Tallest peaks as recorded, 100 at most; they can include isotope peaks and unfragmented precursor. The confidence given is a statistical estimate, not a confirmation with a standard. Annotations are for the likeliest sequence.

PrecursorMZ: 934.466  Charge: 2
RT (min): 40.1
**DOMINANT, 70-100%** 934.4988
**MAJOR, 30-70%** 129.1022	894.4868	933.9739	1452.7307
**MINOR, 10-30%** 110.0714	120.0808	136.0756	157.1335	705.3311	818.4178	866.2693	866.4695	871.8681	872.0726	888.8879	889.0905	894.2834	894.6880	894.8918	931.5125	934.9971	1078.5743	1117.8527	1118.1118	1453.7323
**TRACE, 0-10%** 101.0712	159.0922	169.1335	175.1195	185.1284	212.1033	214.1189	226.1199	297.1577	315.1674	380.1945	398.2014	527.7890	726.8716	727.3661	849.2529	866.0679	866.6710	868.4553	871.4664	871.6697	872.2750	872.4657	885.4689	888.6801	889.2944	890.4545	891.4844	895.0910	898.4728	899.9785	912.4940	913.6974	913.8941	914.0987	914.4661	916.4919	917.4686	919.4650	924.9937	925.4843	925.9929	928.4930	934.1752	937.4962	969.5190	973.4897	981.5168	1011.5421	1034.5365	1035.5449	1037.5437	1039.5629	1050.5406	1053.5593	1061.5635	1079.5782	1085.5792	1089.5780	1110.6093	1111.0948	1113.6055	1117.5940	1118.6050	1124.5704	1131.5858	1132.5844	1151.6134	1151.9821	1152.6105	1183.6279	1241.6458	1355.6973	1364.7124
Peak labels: 175.1195 = y1 +R; 705.3311 = y6; 818.4178 = y7 +L; 931.5125 = y8 +I; 1078.5743 = y9 +F; 1241.6458 = y10 +Y; 1355.6973 = y11 +N; 1452.7307 = y12 +P; 726.8716 = y12^2; 214.1189 = b2 +VN; 315.1674 = b3 +T; 1050.5406 = b9; 914.4661 = y8-NH3; 1061.5635 = y9-NH3; 297.1577 = b3-H2O; 398.2014 = b4-H2O; 925.4843 = parent-H2O^2; 120.0808 = imm F; 136.0756 = imm Y; 925.9929 = parent-H2O^2 M+1; 1079.5782 = y9 M+1; 1453.7323 = y12 M+1
Match: VNTTPNYFILNMDAVR (probable)
PTMs: none
Elemental formula: C83H130N22O25S
Calculated mass: 1866.9298 Da
Intensity explained: 24%
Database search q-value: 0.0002
From protein: DUF4340 domain-containing protein (Amuc_0006, B2UL64)
Observed mass: 1866.917 Da

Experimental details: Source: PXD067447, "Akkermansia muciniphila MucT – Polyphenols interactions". Biological source: Akkermansia muciniphila ATCC BAA-835. Sample conditions: strain: MucT (ATCC BAA-835); material: cells; medium: basal medium; treatment: vehicle control; time: 21 h. The sample was digested using trypsin. Run on Orbitrap Exploris 480, fragmented with HCD.